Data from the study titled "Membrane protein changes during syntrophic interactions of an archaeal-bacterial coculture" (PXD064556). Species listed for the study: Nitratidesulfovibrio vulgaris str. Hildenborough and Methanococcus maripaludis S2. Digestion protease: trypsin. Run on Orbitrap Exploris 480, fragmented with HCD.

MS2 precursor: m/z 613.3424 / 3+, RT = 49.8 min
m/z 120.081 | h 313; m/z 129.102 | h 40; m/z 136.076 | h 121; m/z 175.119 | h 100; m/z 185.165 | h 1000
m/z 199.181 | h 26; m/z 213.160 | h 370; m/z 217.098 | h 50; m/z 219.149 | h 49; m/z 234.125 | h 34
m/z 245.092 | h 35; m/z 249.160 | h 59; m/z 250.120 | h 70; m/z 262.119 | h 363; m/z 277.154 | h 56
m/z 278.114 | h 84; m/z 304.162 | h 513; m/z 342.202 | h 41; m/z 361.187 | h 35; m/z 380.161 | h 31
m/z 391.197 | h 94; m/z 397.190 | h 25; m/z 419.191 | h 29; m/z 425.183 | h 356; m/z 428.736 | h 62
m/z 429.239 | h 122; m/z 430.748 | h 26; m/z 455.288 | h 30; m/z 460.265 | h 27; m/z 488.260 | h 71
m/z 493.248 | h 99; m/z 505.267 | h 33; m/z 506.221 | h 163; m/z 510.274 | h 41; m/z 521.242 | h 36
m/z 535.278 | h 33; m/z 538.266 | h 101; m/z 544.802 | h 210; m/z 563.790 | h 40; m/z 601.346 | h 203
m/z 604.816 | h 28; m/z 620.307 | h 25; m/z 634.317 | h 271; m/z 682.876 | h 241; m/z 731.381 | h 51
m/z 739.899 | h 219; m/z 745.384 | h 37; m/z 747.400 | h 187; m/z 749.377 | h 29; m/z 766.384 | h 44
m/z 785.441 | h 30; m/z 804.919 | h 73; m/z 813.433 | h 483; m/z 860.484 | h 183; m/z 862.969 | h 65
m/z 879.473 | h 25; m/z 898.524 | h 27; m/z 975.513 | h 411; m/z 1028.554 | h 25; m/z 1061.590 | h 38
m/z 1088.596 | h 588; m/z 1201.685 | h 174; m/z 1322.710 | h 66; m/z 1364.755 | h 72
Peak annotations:
120.081 imm(F)
136.076 imm(Y)
175.119 y1+
185.165 a2+
213.160 b2+
234.125 int FN-CO
249.160 int YI-CO
250.120 int NY-CO
262.119 int FN
277.154 int YI
278.114 int NY
304.162 y2+
342.202 int IID
361.187 int VFN
391.197 int NYI
419.191 y3+
425.183 int FNY
430.748 y7++
455.288 int IIDL
488.260 y8++
505.267 int YIID
506.221 y4+
538.266 int FNYI
544.802 y9++
601.346 y10++
620.307 b5-NH3+
634.317 y5+
682.876 y11++
731.381 y12-NH3++
739.899 y12++
747.400 y6+
804.919 y13-NH3++
813.433 y13++
860.484 y7+
862.969 y14++
975.513 y8+
1088.596 y9+
1201.685 y10+
1364.755 y11+
What it could be:
1) LVFNYIIDLIKSDER (firm)
Molecular formula: C85H136N20O25
Calculated monoisotopic mass: 1836.9985 Da
Precursor mass error: +3.7 ppm
Cleavages seen: 14 of 14
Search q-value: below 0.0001
Protein: Exosome subunit (MMP0300, Q6M0H1)
Species: Methanococcus maripaludis
Measured neutral mass: 1837.005 Da
Residues whose order the peaks leave open: none